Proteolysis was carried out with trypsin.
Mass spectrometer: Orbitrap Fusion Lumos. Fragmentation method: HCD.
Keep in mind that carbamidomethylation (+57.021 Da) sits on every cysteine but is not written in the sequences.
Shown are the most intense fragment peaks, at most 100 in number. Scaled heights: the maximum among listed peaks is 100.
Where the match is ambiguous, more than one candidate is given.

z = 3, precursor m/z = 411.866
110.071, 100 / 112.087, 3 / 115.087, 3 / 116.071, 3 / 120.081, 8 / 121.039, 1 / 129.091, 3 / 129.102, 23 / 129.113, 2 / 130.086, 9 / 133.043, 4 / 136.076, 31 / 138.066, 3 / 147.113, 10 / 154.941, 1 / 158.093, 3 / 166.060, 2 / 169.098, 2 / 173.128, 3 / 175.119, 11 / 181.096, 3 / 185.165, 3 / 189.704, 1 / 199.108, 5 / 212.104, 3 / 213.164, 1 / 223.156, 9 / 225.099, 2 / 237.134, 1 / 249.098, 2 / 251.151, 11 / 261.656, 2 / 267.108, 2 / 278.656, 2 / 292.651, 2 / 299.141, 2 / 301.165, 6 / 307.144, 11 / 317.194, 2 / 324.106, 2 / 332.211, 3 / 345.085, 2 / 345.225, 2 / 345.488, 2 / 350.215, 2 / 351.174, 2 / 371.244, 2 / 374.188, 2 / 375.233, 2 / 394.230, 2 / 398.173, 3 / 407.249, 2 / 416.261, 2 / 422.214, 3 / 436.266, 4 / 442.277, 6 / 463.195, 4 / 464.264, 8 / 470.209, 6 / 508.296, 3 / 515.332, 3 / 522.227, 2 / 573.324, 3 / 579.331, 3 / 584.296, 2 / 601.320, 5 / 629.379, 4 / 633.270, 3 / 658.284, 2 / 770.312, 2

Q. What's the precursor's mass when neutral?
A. M = (m/z − 1.00728) × 3 = 1232.576 Da.

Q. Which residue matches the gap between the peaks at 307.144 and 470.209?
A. A residue mass of 163.063, that of tyrosine (Y), matches the observed gap of 163.065.

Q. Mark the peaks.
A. 147.113 = y1, 307.144 = y2, 470.209 = y3, 633.270 = y4, 251.151 = b2, 350.215 = b3, 464.264 = b4, 601.320 = b5, 301.165 = b5++, 129.102 = y1-H2O, 130.086 = y1-NH3, 332.211 = b3-H2O, 584.296 = b5-NH3, 292.651 = b5-NH3++, 374.188 = b6-NH3++, 223.156 = a2, 436.266 = a4, 573.324 = a5, 110.071 = immonium H, 133.043 = immonium C(cam), 136.076 = immonium Y

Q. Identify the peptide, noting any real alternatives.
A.
1) HLVNHYYCK	99%
Further peaks fit a co-eluting peptide: RLTHPNVVAAR [z=3] - 175.119 = y1, 317.194 = y3, 371.244 = b3, 416.261 = y4, 515.332 = y5, 629.379 = y6